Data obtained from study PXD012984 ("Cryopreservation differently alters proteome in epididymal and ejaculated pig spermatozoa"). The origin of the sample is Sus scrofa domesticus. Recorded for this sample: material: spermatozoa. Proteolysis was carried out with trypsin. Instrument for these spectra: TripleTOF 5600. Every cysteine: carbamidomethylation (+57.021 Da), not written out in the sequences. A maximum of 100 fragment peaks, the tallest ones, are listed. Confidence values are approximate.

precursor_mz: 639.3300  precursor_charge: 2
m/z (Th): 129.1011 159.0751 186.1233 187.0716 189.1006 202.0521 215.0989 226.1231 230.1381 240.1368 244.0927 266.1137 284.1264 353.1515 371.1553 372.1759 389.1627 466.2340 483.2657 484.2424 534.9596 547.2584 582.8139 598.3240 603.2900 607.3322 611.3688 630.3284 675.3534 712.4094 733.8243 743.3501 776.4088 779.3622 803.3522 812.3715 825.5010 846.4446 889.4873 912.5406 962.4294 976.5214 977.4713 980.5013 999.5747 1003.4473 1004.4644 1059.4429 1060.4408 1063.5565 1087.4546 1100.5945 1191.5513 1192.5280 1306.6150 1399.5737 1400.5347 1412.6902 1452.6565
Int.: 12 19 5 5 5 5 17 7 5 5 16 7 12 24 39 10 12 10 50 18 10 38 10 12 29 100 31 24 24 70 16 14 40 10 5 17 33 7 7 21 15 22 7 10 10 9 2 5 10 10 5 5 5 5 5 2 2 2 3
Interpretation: (+42.01)-ATSSLTKPQM(+15.99)R
P(correct): 0.99
PTMs: acetylation on the N-terminus and oxidation on M10 | Precursor mass error: +0.7 ppm | Explained intensity: 46% | Neutral mass: 1276.645 Da | Residues whose order the peaks leave open: P8-R11
Explained peaks:
- b2, 215.0989
- b3-H2O, 284.1264
- b4-H2O, 371.1553
- b4, 389.1627
- y4-CH4SO, 483.2657
- b5-H2O, 484.2424
- y4, 547.2584
- y10(2+), 582.8139
- b6, 603.2900
- precursor-H2O(2+), 630.3284
- y5, 675.3534
- y6-CH4SO, 712.4094
- y6, 776.4088
- y7, 889.4873
- y8, 976.5214
- y9, 1063.5565
- y10-CH4SO, 1100.5945